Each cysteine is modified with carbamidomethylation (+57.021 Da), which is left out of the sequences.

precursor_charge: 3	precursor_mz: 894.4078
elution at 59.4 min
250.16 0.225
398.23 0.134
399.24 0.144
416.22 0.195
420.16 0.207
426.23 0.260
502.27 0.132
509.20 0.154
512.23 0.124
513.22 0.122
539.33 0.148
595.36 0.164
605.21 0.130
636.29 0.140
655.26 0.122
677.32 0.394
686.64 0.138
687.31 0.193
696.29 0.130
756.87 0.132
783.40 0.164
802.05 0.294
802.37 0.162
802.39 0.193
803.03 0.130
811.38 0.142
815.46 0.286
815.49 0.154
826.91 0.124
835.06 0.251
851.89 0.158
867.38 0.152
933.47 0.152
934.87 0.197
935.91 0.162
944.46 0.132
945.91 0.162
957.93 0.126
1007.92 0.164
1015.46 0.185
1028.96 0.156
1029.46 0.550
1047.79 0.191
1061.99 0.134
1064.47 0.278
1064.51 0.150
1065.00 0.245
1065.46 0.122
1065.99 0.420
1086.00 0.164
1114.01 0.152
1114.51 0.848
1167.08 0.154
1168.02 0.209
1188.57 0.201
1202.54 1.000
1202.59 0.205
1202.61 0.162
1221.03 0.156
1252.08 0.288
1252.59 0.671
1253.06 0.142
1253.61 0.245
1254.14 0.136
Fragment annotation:
y4 512.23
b5 502.27
b8 815.46
b21^2+ 1202.54
b22^2+ 1252.08
b22^2+ iso1 1252.59
Leading candidate: LYPAGSIIYEETDLSGHCYYAVC
Estimated confidence: 40%
Also possible: none
Observed mass: 2680.202 Da

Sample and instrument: The study's record names Homo sapiens and Sus scrofa domesticus. The proteins underwent trypsin digestion. The peptides were measured on Bruker Daltonics timsTOF series.